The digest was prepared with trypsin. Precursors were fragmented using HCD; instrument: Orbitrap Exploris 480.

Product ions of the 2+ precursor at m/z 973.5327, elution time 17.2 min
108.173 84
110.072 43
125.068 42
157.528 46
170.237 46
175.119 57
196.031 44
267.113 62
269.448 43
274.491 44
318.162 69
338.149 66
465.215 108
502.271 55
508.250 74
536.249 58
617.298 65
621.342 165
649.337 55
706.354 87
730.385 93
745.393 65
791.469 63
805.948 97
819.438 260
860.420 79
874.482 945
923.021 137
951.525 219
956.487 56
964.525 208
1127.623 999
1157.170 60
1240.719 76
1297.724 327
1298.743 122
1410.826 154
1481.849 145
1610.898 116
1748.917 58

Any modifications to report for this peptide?
No, there is none to report.

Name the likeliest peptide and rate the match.
TPHEALGIPTKEANAAGLR
Reliability: 99%

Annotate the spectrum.
175.119 = y1, 1127.623 = y11, 1240.719 = y12, 1297.724 = y13, 1410.826 = y14, 1481.849 = y15, 1610.898 = y16, 805.948 = y16²⁺, 874.482 = y17²⁺, 923.021 = y18²⁺, 465.215 = b4, 536.249 = b5, 649.337 = b6, 706.354 = b7, 819.438 = b8, 730.385 = b14²⁺, 318.162 = b3-H2O, 621.342 = a6, 964.525 = parent-H2O²⁺, 267.113 = int HE, 338.149 = int HEA, 110.072 = imm H

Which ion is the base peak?
It is y11 at m/z 1127.623: the last 11 residues (PTKEANAAGLR), charge 1+.